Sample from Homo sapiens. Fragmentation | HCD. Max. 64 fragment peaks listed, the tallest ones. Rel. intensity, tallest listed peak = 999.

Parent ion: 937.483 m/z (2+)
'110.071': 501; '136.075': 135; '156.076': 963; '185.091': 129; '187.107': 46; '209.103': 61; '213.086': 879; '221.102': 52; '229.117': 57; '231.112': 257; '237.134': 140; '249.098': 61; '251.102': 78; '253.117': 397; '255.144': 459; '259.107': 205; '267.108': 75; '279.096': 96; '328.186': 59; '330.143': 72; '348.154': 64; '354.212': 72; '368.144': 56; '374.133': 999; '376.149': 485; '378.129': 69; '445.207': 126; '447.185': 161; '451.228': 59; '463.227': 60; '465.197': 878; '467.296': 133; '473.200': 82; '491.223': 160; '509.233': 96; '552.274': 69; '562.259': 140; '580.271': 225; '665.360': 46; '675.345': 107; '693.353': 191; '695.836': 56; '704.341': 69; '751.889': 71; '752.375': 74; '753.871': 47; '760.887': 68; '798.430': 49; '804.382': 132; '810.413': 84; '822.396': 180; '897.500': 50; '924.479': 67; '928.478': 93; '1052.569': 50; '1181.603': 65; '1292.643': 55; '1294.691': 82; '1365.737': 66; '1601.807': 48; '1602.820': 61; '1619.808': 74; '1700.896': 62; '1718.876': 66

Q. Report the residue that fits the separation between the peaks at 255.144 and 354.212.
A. They sit 99.068 apart, and that matches valine (V) (residue mass 99.068).

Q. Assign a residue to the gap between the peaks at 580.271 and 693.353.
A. The gap equals 113.082 and corresponds to leucine or isoleucine (L/I), which has a residue mass of 113.084.

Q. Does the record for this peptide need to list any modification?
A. No modifications to list.

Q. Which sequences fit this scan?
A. ELEHALEKNEVDLVVH
Est. probability: 99%

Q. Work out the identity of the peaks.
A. y1 (156.076); imm H (110.071); y2 (255.144); b5 (580.271); b6 (693.353); b7 (822.396); b4-H2O (491.223); b5-H2O (562.259); y2-H2O (237.134); y4 (467.296); b7-H2O (804.382); b6-H2O (675.345); b4 (509.233); p-H2O^2 (928.478); b14^2 (810.413); y11 (1294.691); int EH (267.108); b13-NH3^2 (752.375); b14 (1619.808); y3 (354.212); a5 (552.274); b12^2 (704.341); b13^2 (760.887); y8 (924.479); b15 (1718.876); y12 (1365.737); y10 (1181.603); b15-H2O (1700.896); int EH-H2O (249.098); int HA (209.103); b14-H2O M+1 (1602.820); int VDL (328.186); int LEHA (451.228); int EV (229.117); b11 (1292.643); y9 (1052.569); b14-H2O (1601.807); a6 (665.360)

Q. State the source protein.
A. Porphobilinogen deaminase (HMBS, P08397), residues 80 to 95.